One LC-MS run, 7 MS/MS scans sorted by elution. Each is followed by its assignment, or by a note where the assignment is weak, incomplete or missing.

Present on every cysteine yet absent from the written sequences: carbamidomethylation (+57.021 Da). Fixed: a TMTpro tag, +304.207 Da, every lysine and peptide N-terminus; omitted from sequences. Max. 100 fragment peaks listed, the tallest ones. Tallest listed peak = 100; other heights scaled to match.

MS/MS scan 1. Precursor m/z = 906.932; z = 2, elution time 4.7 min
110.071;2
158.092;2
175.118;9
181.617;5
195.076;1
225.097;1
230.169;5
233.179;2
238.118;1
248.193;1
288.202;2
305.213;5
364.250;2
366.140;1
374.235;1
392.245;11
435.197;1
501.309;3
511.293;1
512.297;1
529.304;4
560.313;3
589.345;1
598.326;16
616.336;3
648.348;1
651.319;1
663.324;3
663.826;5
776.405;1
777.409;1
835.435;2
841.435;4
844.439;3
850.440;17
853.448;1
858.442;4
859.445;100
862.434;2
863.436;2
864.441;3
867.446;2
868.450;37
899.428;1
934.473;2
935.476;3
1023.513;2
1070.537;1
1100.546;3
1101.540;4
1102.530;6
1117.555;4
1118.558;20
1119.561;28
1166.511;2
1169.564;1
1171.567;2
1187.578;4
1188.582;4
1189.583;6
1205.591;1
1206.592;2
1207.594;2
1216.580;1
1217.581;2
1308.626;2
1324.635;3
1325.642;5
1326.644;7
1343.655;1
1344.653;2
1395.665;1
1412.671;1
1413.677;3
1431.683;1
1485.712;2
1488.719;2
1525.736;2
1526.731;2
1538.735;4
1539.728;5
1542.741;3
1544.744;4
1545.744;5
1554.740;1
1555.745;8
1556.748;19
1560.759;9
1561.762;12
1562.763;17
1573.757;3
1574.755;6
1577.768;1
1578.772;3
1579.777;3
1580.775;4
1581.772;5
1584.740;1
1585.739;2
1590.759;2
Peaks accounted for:
110.071	immonium H
158.092	y1-NH3
175.118	y1
288.202	y2
305.213	tag ion
364.250	a1
392.245	b1
501.309	a2
511.293	b2-H2O
529.304	b2
560.313	y5
598.326	b3-H3PO4
853.448	b6-H3PO4
862.434	y8
1117.555	y11
1166.511	b8
Shortlist: {"SHS(+79.97)PSASQSGSQLR": "strong, 85%", "anything else": "very weak, 15%"}
Elemental formula: C64[13C]7H119N22[15N]2O29P
Intensity explained: 13%

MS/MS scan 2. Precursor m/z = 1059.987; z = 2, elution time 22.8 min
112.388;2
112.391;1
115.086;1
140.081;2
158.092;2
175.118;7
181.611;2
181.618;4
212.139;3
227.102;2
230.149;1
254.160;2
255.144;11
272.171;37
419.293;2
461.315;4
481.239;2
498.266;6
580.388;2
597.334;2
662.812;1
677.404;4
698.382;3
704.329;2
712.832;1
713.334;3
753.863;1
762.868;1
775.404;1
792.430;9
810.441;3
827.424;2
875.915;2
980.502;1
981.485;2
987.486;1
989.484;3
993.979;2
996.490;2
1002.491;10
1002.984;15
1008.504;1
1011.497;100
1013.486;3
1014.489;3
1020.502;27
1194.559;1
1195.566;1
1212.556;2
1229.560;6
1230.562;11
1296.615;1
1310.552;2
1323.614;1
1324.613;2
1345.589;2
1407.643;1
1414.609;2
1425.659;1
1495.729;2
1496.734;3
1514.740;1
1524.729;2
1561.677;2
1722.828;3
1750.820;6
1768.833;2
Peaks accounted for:
158.092	y1-NH3
175.118	y1
254.160	y2-H2O
255.144	y2-NH3
272.171	y2
461.315	b1
481.239	y4-NH3
498.266	y4
580.388	a2
597.334	y5
677.404	b3-H3PO4
698.382	y6
712.832	b10-H3PO4^2+
792.430	b4-H3PO4
827.424	y7
1008.504	b6-H3PO4
1013.486	y9
1014.489	y9 isotope
1194.559	b8-H3PO4
1195.566	b8-H3PO4 isotope
1229.560	y11
1323.614	b9-H3PO4
1324.613	b9-H3PO4 isotope
Shortlist: {"RFS(+79.97)DSEGEETVPEPR": "strong, 95%"}
Elemental formula: C80[13C]7H137N22[15N]2O35P
Intensity explained: 32%

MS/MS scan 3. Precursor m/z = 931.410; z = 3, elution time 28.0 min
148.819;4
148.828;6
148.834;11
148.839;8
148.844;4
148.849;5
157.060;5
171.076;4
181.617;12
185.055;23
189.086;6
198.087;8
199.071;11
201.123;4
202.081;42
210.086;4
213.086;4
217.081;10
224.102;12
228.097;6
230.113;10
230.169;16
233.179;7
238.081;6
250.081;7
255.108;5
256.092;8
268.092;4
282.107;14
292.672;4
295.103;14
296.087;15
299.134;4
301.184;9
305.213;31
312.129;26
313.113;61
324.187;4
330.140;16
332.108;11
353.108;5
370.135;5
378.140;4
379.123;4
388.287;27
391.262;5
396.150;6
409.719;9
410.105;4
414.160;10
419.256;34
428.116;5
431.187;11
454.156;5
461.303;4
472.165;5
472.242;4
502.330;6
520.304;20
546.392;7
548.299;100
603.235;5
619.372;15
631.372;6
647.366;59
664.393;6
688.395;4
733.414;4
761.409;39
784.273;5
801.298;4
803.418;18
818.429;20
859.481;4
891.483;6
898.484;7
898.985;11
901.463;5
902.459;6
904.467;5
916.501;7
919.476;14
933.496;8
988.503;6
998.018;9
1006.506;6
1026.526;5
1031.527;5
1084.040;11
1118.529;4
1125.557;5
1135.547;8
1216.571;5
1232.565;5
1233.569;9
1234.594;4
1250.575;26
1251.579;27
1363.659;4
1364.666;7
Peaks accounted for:
171.076	TS-H2O internal
189.086	TS internal
199.071	SE-H2O internal
202.081	y2-H3PO4
217.081	SE internal
230.113	TQ internal
305.213	tag ion
330.140	y3-H3PO4
332.108	SED internal
391.262	a1
410.105	y3-H2O
419.256	b1
428.116	y3
431.187	y4-H3PO4
520.304	a2
546.392	IK internal
548.299	b2
603.235	y6-H3PO4
619.372	a3
647.366	b3
733.414	a4
761.409	b4
818.429	b5
891.483	a6
898.484	b11^2+
898.985	b11^2+ isotope
901.463	b6-H2O
902.459	b6-NH3
919.476	b6
988.503	b7-H2O
1006.506	b7
1118.529	b8-NH3
1135.547	b8
1232.565	b9-H2O
1250.575	b9
1251.579	b9 isotope
1363.659	b10
Shortlist: {"NEVNGTSEDIKS(+79.97)EGDTQS(+79.97)N": "very strong, 98%"}
Elemental formula: C94[13C]14H178N26[15N]4O51P2
Intensity explained: 53%

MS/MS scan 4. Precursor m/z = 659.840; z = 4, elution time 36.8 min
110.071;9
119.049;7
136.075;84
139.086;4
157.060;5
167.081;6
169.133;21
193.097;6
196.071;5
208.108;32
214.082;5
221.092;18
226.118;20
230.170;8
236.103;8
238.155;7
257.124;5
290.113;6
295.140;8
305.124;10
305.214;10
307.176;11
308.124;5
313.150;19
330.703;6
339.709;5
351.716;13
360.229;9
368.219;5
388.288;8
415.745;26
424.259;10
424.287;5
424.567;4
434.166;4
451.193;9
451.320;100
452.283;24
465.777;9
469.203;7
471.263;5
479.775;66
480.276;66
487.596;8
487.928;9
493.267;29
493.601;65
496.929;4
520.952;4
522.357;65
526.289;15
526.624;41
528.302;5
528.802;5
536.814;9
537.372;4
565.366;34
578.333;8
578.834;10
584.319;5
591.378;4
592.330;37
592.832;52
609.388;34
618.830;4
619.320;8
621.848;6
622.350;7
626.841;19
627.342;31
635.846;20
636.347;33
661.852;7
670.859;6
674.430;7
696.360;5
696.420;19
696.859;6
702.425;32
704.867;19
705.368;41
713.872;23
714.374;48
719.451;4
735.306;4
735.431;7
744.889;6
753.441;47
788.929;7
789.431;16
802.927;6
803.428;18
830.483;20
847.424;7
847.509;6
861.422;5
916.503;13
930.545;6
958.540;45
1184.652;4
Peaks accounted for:
110.071	immonium H
136.075	immonium Y
193.097	YG-CO internal
221.092	YG internal
226.118	QP internal
257.124	QQ internal
290.113	YGS-H2O internal
295.140	PQS-H2O internal
305.214	tag ion
308.124	YGS internal
313.150	PQS internal
339.709	y4-H2O^2+
351.716	b3^2+
368.219	y5-H2O^2+
415.745	b4^2+
424.287	a1
451.320	y1
452.283	b1
471.263	b5-NH3^2+
479.775	b5^2+
480.276	b5^2+ isotope
522.357	y2
528.302	b6^2+
528.802	b6^2+ isotope
537.372	a2
565.366	b2
591.378	y3-H2O
592.330	b7^2+
592.832	b7^2+ isotope
609.388	y3
626.841	b8-H2O^2+
635.846	b8^2+
674.430	a3
696.420	y4
702.425	b3
713.872	b10-H3PO4^2+
735.431	y5-H2O
753.441	y5
830.483	b4
916.503	y6
930.545	a5
958.540	b5
Shortlist: {"FIHQQPQSSS(+79.97)PVYGSSAK": "moderate, 65%", "FIHQQPQSS(+79.97)SPVYGSSAK": "very weak, 15%", "FIHQQPQS(+79.97)SSPVYGSSAK": "very weak, 15%"}
Too few site-determining ions to place the modification firmly.

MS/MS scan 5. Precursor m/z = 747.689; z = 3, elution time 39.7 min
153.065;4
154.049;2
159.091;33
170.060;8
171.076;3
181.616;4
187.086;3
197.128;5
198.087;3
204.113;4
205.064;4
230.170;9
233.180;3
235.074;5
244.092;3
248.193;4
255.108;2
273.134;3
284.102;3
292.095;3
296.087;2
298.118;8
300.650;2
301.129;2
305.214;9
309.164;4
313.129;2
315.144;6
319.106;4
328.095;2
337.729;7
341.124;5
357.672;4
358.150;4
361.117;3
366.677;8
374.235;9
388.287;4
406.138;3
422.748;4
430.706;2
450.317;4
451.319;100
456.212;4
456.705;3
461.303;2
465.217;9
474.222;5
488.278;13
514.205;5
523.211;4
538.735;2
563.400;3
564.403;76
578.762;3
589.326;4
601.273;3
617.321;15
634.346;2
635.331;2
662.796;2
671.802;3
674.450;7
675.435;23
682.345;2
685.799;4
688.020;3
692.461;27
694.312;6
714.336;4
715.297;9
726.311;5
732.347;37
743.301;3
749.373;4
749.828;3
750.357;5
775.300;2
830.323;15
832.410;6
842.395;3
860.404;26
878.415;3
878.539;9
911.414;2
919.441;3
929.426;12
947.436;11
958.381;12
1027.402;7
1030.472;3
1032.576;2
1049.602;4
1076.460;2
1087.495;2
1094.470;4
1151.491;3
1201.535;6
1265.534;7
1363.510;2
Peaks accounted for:
159.091	immonium W
205.064	M(+15.99)G internal
235.074	SM(+15.99) internal
244.092	NE internal
273.134	NW-CO internal
292.095	SM(+15.99)G internal
301.129	NW internal
305.214	tag ion
315.144	WQ internal
319.106	M(+15.99)GN internal
358.150	GNW internal
406.138	SM(+15.99)GN internal
451.319	y1
488.278	b2-H3PO4
564.403	y2
617.321	b3-H3PO4
674.450	y3-H2O
675.435	y3-NH3
692.461	y3
715.297	b3
732.347	b4-H3PO4
830.323	b4
860.404	b5-H3PO4
878.539	y4
947.436	b6-H3PO4
958.381	b5
1027.402	b6-H2O
1032.576	y6-NH3
1049.602	y6
1094.470	b7-H3PO4
1151.491	b8-H3PO4
1265.534	b9-H3PO4
1363.510	b9
Shortlist: {"S(+79.97)NEDQSM(+15.99)GNWQIK": "very strong, 99%"}
Elemental formula: C79[13C]14H148N21[15N]4O34PS
Intensity explained: 65%

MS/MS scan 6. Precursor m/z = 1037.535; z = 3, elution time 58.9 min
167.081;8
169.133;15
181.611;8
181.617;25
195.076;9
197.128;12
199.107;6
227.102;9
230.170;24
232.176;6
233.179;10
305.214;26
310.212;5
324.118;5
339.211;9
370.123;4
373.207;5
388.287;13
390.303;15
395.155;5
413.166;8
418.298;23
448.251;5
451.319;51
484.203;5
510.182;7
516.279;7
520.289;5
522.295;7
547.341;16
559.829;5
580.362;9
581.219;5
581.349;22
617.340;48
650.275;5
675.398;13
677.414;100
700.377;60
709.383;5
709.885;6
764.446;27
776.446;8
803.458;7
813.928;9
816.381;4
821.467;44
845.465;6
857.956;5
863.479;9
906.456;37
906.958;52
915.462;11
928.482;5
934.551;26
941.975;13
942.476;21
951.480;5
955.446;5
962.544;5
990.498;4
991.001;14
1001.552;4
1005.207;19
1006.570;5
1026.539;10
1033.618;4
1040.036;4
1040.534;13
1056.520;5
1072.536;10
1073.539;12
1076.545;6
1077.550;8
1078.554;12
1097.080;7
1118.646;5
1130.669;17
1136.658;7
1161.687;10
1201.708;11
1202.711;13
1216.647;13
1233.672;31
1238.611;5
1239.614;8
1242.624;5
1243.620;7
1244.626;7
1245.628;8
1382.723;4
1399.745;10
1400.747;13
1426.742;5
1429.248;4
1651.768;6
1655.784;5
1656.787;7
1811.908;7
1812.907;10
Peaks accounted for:
169.133	PV-CO internal
197.128	PV internal
199.107	PE-CO internal
227.102	PE internal
305.214	tag ion
310.212	PVL internal
339.211	y3^2+
390.303	a1
413.166	PEAD internal
418.298	b1
451.319	y1
484.203	PEADA internal
547.341	b2
559.829	b7^2+
580.362	y2
617.340	b8^2+
675.398	b3
677.414	y3
700.377	b10-H3PO4^2+
764.446	y4
776.446	b4
803.458	y5-H2O
821.467	y5
845.465	b5-H2O
863.479	b5
906.456	b14-H3PO4^2+
906.958	b14-H3PO4^2+ isotope
934.551	y6
941.975	b15-H3PO4^2+
942.476	b15-H3PO4^2+ isotope
955.446	b14^2+
962.544	b6
990.498	b16-H3PO4^2+
1033.618	y7
1040.036	b17-H3PO4^2+
1118.646	b7
1130.669	y8
1201.708	y9
1202.711	y9 isotope
1216.647	b8-NH3
1233.672	b8
1399.745	b10-H3PO4
1400.747	b10-H3PO4 isotope
1811.908	b14-H3PO4
1812.907	b14-H3PO4 isotope
Shortlist: {"LEQTSVRDPS(+79.97)PEADAPVLGSPEK": "very strong, 99%"}
Elemental formula: C119[13C]14H219N30[15N]4O48P
Intensity explained: 65%

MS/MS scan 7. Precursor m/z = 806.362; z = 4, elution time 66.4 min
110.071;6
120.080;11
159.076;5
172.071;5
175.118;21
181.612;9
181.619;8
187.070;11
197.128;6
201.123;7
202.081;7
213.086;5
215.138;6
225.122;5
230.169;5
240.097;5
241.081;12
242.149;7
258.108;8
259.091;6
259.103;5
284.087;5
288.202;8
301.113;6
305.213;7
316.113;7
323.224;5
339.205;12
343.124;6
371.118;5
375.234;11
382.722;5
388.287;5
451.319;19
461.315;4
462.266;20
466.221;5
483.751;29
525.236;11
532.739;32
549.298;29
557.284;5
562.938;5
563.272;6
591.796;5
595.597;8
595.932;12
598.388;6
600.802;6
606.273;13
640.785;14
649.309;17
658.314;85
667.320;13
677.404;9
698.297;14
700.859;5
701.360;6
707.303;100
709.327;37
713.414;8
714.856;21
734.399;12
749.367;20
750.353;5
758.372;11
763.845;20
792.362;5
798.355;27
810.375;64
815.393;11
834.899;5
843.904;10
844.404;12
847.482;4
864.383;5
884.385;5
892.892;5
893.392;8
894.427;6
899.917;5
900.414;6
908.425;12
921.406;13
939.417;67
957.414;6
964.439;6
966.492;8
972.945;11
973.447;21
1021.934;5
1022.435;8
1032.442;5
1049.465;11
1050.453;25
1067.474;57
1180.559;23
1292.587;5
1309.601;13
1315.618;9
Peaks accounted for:
120.080	immonium F
159.076	GE-CO internal
172.071	NG internal
175.118	y1
187.070	GE internal
201.123	LS internal
202.081	SN internal
240.097	QE-H2O internal
241.081	EE-H2O internal
242.149	LQ internal
258.108	QE internal
259.091	EE internal
259.103	SNG internal
288.202	y2
301.113	NGE internal
305.213	tag ion
316.113	GEE internal
339.205	b3-H3PO4^2+
375.234	y3
382.722	b4-H3PO4^2+
461.315	b1
462.266	y4
466.221	b5-H2O^2+
483.751	b6-H3PO4^2+
525.236	y9-H2O^2+
532.739	b6^2+
549.298	y5
557.284	b7-H3PO4^2+
600.802	b8-H3PO4^2+
606.273	b7^2+
640.785	b8-H2O^2+
658.314	b9-H3PO4^2+
677.404	b3-H3PO4
698.297	b9-H2O^2+
707.303	b9^2+
709.327	y6
714.856	b10-H3PO4^2+
758.372	b11-H3PO4^2+
763.845	b10^2+
792.362	y7-H2O
798.355	b11-H2O^2+
810.375	y7
815.393	b12-H3PO4^2+
843.904	b13-H3PO4^2+
844.404	b4-H2O
864.383	b12^2+
884.385	b13-NH3^2+
892.892	b13^2+
893.392	b13^2+ isotope
908.425	b14-H3PO4^2+
921.406	y8-H2O
939.417	y8
957.414	b14^2+
966.492	b6-H3PO4
972.945	b15-H3PO4^2+
973.447	b15-H3PO4^2+ isotope
1021.934	b15^2+
1022.435	b15^2+ isotope
1049.465	y9-H2O
1050.453	y9-NH3
1067.474	y9
1180.559	y10
1292.587	y11-NH3
1309.601	y11
1315.618	b9-H3PO4
Shortlist: {"RFS(+79.97)SSDFSDLSNGEELQETCSSSLR": "strong, 90%", "RFSS(+79.97)SDFSDLSNGEELQETCSSSLR": "very weak, 10%"}
Too few site-determining ions to place the modification firmly.
Elemental formula: C123[13C]7H206N35[15N]2O54PS
Intensity explained: 81%

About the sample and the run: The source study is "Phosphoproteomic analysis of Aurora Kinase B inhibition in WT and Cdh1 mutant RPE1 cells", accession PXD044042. Material from Homo sapiens was analysed. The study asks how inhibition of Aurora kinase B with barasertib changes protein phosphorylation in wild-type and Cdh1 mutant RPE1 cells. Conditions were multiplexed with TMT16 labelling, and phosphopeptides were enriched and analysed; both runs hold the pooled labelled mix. Urea lysis, reduction/alkylation, LysC/trypsin digestion, TMT16 labelling, pooling, Fe-NTA phosphopeptide enrichment, StageTip desalting; hrMS2 on Orbitrap Eclipse (flow-through fractionated by basic reverse phase for RTS-SPS-MS3). Recorded for this sample: strain: RPE1; material: cells; tmt mix: wild type and Cdh1 mutant, barasertib and untreated. The protein sample was treated with trypsin for digestion. The spectra come from Orbitrap Eclipse, and fragmentation was by HCD.